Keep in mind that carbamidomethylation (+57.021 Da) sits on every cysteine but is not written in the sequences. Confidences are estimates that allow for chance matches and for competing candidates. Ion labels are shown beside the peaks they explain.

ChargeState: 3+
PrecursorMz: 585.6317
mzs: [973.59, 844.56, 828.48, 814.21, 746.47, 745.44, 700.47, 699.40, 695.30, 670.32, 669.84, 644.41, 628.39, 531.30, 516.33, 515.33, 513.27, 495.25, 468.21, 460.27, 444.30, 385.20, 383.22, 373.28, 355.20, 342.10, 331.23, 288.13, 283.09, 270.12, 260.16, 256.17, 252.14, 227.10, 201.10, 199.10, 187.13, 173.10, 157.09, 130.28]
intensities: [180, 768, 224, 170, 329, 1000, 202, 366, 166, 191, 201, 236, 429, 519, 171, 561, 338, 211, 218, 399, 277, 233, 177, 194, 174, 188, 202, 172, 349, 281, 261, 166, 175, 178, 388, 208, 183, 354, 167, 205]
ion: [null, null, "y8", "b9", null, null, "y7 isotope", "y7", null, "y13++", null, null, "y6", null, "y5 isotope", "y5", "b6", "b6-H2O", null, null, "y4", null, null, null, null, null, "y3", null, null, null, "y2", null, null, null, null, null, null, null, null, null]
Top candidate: GGGDEPEN(deam)GLEALAIALK
P(correct): 40%
Neutral mass: 1753.873 Da

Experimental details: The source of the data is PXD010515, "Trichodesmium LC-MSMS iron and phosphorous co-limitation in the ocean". Species of origin: Trichodesmium erythraeum IMS101. Digestion protease: trypsin. Note that the instrument was Orbitrap Fusion. Fragments were measured at unit resolution, so match them within 0.5 m/z.